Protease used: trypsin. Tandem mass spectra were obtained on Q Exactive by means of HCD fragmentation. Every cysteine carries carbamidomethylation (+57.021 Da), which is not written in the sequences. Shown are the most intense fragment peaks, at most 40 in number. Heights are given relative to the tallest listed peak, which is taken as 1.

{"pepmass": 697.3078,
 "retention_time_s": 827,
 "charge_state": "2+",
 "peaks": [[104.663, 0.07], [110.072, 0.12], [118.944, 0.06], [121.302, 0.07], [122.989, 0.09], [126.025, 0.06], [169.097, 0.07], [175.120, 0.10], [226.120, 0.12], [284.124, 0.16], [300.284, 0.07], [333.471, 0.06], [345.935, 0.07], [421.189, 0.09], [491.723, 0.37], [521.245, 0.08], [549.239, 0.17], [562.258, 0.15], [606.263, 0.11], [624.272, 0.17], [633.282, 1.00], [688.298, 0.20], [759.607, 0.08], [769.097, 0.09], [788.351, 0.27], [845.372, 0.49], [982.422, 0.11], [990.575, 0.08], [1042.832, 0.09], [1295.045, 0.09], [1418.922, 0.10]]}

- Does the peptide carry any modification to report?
  No, none.

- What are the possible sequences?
  GAPADHGPEGSGGER [99%]

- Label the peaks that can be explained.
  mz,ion
633.282,y13++
845.372,y9+
491.723,y10++
788.351,y8+
688.298,p-H2O++
549.239,b6+
624.272,y13-H2O++
284.124,internal PAD
562.258,y6+
226.120,b3+
110.072,Imm-H
606.263,b7+
982.422,y10+
175.120,y1+
521.245,a6+
169.097,internal AP

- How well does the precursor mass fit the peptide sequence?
  The theoretical m/z is 697.3082, which gives an error of -0.6 ppm.

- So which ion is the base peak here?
  The peak at m/z 633.282 belongs to y13++, i.e. the last 13 residues (PADHGPEGSGGER), charge 2+.